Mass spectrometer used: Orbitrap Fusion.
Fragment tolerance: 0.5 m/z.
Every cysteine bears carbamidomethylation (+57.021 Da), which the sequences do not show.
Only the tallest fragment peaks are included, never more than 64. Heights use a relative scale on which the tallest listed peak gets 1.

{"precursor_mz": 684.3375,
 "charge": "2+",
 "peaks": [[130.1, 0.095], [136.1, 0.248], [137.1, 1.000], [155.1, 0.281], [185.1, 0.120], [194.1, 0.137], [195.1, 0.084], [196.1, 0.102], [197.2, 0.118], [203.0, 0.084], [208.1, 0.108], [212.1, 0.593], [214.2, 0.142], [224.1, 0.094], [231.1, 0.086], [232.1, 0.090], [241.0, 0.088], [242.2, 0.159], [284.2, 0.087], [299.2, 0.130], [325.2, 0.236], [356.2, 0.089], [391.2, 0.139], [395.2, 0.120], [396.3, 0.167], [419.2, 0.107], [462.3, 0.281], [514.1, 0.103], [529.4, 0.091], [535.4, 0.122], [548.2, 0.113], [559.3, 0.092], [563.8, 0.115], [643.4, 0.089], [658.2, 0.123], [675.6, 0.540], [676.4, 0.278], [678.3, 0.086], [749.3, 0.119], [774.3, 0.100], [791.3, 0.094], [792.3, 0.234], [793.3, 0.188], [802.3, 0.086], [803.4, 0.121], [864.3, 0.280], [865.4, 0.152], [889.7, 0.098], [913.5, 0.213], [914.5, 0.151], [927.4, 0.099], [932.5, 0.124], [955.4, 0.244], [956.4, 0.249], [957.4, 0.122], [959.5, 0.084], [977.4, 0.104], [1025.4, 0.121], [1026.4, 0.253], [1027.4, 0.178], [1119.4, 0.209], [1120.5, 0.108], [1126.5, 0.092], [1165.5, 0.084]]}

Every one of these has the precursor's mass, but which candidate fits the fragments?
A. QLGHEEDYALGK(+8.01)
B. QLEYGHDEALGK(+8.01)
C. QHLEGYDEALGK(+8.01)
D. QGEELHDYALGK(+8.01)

A, namely QLGHEEDYALGK(+8.01). b and y ions matched in the spectrum: 12 for A, 7 for B, 5 for C and 5 for D.

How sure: firm, 99%
Identified fragments: {"136.1": "imm. Y", "137.1": "y1-H2O", "155.1": "y1", "194.1": "y2-H2O", "212.1": "y2", "214.2": "a2", "224.1": "b2-H2O", "242.2": "b2", "299.2": "b3", "325.2": "y3", "396.3": "y4", "419.2": "b4-NH3", "535.4": "y9²⁺", "548.2": "b5-NH3", "559.3": "y5", "563.8": "y10²⁺", "675.6": "parent-H2O²⁺", "791.3": "b7-H2O", "792.3": "b7-NH3", "803.4": "y7", "932.5": "y8", "955.4": "b8-NH3", "1025.4": "b9-H2O", "1026.4": "b9-NH3", "1027.4": "b9-NH3+i", "1126.5": "y10"}